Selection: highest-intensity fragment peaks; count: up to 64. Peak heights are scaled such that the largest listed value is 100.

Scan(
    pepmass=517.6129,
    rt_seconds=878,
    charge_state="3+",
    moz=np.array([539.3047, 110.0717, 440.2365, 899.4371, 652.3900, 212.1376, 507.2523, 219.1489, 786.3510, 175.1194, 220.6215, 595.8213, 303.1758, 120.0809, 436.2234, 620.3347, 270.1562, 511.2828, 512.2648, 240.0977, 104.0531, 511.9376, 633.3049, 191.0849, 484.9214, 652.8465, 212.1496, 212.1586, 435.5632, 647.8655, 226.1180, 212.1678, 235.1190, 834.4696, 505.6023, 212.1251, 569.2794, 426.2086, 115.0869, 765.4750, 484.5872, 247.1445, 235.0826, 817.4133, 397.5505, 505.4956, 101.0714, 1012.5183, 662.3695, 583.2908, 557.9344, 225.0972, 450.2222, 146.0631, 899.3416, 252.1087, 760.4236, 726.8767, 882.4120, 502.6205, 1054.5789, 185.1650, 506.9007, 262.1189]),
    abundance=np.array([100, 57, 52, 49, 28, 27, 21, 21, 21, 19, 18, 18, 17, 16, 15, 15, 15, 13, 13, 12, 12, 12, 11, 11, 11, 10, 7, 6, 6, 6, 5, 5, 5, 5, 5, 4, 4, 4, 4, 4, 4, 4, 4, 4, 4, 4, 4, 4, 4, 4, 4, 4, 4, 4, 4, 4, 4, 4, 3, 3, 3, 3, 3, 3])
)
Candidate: VFNHSSNLIVHQR [very high]
Chemical formula: C68H107N23O19
Calculated mass: 1549.8114 Da
Precursor error: +3.5 ppm
Cleavages seen: 9 of 12
Source protein: Zinc finger protein 772 (ZNF772, Q68DY9)
Location: 330-342
Taxon: Homo sapiens
Precursor neutral mass: 1549.817 Da
Residues whose order the peaks leave open: H4-N7
What each peak is:
175.1194: y1
303.1758: y2
440.2365: y3
220.6215: y3 2+
539.3047: y4
270.1562: y4 2+
652.3900: y5
765.4750: y6
595.8213: y10 2+
397.5505: y10 3+
652.8465: y11 2+
435.5632: y11 3+
484.5872: y12 3+
247.1445: b2
786.3510: b7
899.4371: b8
450.2222: b8 2+
1012.5183: b9
882.4120: b8-NH3
219.1489: a2
511.9376: prec-NH3 3+
225.0972: internal-HS
252.1087: internal-NH
262.1189: internal-FN
101.0714: Imm-Q
110.0717: Imm-H
120.0809: Imm-F

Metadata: Source species: Homo sapiens. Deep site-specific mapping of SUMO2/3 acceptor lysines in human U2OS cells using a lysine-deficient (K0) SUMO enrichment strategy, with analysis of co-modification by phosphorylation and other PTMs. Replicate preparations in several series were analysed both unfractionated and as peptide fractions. The sample: strain: U2OS; material: cells; method: Q Exactive HF; fraction: F6. The proteins underwent trypsin digestion. Ions fragmented via HCD.